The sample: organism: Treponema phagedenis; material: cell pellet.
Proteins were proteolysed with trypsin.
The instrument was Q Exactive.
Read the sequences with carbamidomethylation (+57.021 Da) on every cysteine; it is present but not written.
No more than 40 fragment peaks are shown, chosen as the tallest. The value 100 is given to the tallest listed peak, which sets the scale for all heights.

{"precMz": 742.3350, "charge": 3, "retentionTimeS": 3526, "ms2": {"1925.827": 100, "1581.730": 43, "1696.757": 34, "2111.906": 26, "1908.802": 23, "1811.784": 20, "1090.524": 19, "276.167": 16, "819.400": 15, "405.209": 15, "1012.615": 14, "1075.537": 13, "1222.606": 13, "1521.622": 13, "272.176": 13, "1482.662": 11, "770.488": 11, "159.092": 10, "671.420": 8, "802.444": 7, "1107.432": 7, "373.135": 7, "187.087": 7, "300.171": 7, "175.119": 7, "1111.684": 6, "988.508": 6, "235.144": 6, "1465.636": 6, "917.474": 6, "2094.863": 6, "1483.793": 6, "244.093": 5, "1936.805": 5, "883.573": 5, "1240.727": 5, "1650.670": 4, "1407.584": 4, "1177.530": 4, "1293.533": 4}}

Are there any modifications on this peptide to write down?
No.

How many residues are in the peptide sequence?
A total of 17 residues.

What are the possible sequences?
LWNDDVNYDRDWIDETR
Confidence: confident, 99%
Alternatives: none

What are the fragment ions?
imm(W) (159.092); y1 (175.119); a2 (272.176); y2 (276.167); b2 (300.171); y3 (405.209); y6 (819.400); y8 (1090.524); y11-NH3 (1465.636); y11 (1482.662); y12 (1581.730); y13 (1696.757); y14 (1811.784); y15-NH3 (1908.802); y15 (1925.827); y16-NH3 (2094.863); y16 (2111.906)
Probably co-isolated: VYFSADSLIDAQR [z=2] - y7 (802.444); y8 (917.474); y9 (988.508); y10 (1075.537); y11 (1222.606)